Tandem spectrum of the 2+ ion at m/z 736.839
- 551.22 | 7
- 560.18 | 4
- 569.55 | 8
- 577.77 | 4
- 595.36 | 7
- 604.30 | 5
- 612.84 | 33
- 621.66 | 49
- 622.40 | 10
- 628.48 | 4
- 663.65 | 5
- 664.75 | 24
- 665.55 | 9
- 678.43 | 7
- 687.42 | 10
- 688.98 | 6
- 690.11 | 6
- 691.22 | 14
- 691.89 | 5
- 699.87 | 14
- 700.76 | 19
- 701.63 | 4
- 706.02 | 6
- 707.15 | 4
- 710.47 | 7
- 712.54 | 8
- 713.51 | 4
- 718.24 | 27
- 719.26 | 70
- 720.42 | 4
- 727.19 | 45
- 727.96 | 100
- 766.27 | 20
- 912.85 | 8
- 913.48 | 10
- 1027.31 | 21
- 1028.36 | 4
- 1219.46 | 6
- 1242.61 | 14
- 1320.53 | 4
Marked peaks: {"y4": 551.22, "y6 +TN": 766.27, "y7 +F": 913.48, "y8 +N": 1027.31, "y10 +SQ": 1242.61, "y10 2+": 621.66, "y11 2+ +M": 687.42, "b5": 560.18, "b10": 1219.46, "b11 +T": 1320.53, "y10-H2O 2+": 612.84, "prec-H2O 2+": 727.96, "y8 13C": 1028.36}
Likeliest peptide: VMSQNFTNC[Carbamidomethyl]HTK[Label:13C(6)] - 0.99
Elemental formula: C54[13C]6H95N19O20S2
Share of listed intensity explained: 46%
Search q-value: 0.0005
Protein match: Ras GTPase-activating protein-binding protein 1 (G3bp1, P97855)
Taxon: Mus musculus
Observed mass: 1471.663 Da
Order taken from the database: S3-Q4, T7-N8, C9-H10

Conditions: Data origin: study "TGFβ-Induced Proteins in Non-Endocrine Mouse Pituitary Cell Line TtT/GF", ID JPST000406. The sample material stems from Mus musculus. Experimental condition: strain: TtT/GF; material: cultured cells; silac mix: vehicle (light) and TGFβ (heavy); fraction: fraction 20. The peptides come from proteins digested with trypsin. MS instrument: LTQ Orbitrap. The fragment scans are low resolution (about ±0.5 m/z).